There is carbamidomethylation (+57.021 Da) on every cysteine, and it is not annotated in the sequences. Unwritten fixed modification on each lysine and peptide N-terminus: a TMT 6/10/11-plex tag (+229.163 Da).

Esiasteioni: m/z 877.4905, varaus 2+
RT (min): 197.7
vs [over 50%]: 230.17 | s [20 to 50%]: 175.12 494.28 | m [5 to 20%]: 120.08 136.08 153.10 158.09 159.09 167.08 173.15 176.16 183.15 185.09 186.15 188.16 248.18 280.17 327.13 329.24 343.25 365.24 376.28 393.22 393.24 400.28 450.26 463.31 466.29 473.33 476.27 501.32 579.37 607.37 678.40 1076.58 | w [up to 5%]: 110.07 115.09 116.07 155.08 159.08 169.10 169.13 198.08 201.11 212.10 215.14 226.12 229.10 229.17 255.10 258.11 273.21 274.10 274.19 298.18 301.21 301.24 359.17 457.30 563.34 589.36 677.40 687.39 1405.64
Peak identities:
175.12 y1 +R
393.22 y3 +FA
1076.58 y10
393.24 b1 +Y
494.28 b2 +T
607.37 b3 +I
678.40 b4 +A
158.09 y1-NH3
476.27 b2-H2O
589.36 b3-H2O
365.24 a1
466.29 a2
579.37 a3
274.10 int SAD
280.17 int PSI-H2O
298.18 int PSI
120.08 F immonium
136.08 Y immonium
230.17 tag ion
Match: YTIAPSILSADFAR
Estimated confidence: probable, 90%
Molecular formula: C78[13C]4H129N18[15N]O23
Monoisotopic mass: 1752.9613 Da
Mass error: +2.9 ppm
Intensity explained: 56%
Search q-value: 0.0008
Measured neutral mass: 1752.966 Da

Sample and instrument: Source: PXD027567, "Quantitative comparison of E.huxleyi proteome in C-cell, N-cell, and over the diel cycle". Sample organism: Emiliania huxleyi. Cleaved with trypsin. Note that the data were acquired on Q Exactive HF with HCD fragmentation.